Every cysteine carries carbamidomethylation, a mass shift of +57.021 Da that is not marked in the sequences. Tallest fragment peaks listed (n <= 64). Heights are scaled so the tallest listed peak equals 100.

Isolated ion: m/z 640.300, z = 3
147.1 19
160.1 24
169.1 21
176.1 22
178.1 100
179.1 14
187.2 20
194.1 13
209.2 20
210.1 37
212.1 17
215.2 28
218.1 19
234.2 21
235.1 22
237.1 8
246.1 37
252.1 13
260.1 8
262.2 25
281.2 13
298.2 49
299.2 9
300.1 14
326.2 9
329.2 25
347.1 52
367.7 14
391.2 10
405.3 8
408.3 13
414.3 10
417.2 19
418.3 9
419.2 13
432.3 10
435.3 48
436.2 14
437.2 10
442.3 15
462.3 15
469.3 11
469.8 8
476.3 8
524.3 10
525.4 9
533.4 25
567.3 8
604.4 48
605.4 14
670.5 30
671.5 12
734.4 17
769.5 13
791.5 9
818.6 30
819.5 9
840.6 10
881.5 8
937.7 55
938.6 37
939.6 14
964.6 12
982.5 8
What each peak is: 147.1 -> y1; 262.2 -> y2; 462.3 -> y4; 533.4 -> y5; 670.5 -> y6; 769.5 -> y7; 840.6 -> y8; 937.7 -> y9; 469.3 -> y9²⁺; 347.1 -> y10³⁺; 298.2 -> b2; 435.3 -> b3; 218.1 -> b3²⁺; 367.7 -> b6²⁺; 881.5 -> b7; 982.5 -> b8; 436.2 -> b3+i; 671.5 -> y6+i; 938.6 -> y9+i
Peptide: CHHPSDFTPAVHASLDK (prob. 0.99)
Modified residues: only the fixed ones
Monoisotopic mass: 1917.8792 Da
Bond coverage: 12 of 16
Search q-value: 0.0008
Neutral mass: 1917.878 Da
Specificity: one end was not made by the enzyme
Residues the ladder does not order: C1-H2, P4-D6, S14-L15

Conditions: Digested with trypsin. Fragmentation technique: HCD. Low-resolution MS/MS; allow 0.5 m/z on fragment masses.